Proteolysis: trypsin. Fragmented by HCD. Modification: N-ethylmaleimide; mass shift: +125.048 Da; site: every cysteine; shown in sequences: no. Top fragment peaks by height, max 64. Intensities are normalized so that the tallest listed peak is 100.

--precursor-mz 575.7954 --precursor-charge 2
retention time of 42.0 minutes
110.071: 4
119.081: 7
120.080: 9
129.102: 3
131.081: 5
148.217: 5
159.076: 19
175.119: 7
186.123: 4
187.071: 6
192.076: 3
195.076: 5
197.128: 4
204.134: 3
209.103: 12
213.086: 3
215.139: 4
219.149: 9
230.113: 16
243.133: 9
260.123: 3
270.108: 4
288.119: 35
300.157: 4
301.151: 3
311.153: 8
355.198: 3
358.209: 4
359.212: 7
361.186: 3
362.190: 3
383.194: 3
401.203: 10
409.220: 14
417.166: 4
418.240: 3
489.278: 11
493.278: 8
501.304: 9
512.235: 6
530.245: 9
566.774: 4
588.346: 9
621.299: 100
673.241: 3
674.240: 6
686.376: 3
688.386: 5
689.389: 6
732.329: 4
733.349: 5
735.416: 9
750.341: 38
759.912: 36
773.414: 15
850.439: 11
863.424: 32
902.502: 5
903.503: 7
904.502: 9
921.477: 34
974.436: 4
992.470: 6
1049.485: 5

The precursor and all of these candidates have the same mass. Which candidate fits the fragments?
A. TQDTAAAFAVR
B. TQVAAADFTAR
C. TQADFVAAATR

Answer: C
Matched b and y ions: 3 for A, 3 for B and 10 for C.

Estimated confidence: 99%
Peaks accounted for: imm F at 120.08 | y1 at 175.12 | b2-NH3 at 213.09 | b2 at 230.11 | b3 at 301.15 | y4 at 418.24 | y5 at 489.28 | y6 at 588.35 | b7 at 733.35 | y7 at 735.42 | y8 at 850.44 | y9 at 921.48
Further peaks fit a co-eluting peptide: TGELEPDSFR/2 at m/z 575.77, with b2 at 159.08 | b3 at 288.12 | b4 at 401.20 | y3 at 409.22 | b5 at 530.25 | y5 at 621.30 | y6 at 750.34 | y7 at 863.42 | y8 at 992.47 | y9 at 1049.49